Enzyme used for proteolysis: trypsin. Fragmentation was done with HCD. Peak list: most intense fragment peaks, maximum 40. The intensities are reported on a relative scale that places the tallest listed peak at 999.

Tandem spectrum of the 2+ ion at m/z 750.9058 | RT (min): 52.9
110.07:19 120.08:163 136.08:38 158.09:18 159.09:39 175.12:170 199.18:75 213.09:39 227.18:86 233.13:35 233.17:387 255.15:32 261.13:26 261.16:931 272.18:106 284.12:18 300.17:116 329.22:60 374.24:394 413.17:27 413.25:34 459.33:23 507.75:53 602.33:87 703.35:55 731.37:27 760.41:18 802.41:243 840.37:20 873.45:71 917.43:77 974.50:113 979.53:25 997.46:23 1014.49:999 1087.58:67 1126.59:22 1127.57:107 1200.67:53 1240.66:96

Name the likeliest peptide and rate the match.
FLLLPDAEAQLDR, probability 99%

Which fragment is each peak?
  175.12 y1
  602.33 y5
  731.37 y6
  802.41 y7
  917.43 y8
  1014.49 y9
  507.75 y9^2
  1127.57 y10
  1240.66 y11
  261.16 b2
  374.24 b3
  158.09 y1-NH3
  997.46 y9-NH3
  233.17 a2
  199.18 LL-CO internal
  213.09 PD internal
  227.18 LL internal
  284.12 PDA internal
  413.17 PDAE internal
  120.08 Imm-F